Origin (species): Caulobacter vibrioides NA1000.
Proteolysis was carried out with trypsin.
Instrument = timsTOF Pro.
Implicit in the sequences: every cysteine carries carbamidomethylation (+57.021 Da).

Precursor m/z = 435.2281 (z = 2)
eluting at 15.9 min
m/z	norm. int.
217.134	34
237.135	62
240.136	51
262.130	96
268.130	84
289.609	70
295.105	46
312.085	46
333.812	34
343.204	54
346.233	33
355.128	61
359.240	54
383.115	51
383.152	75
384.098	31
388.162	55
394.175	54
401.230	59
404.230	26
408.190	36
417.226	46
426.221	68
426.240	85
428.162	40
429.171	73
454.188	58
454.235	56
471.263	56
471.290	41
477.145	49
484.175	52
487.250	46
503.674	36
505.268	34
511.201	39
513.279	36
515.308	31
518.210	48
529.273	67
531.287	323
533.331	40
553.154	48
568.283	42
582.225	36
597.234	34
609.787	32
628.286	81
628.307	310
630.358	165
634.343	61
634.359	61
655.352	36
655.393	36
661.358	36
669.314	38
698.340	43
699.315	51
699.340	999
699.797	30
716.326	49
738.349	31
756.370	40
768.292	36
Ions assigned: 628.307 (y6), 699.340 (y7 +A), 756.370 (y8 +G), 454.235 (b5), 738.349 (y8-H2O), 426.221 (precursor-H2O²⁺)
Best hit: LGAPDPSGR (0.90)
PTMs: none
Elemental formula: C36H60N12O13
Calculated mass: 868.4403 Da
Matched intensity: 32%
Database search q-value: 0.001
Observed mass: 868.442 Da
Order taken from the database: P4-D5, P6-R9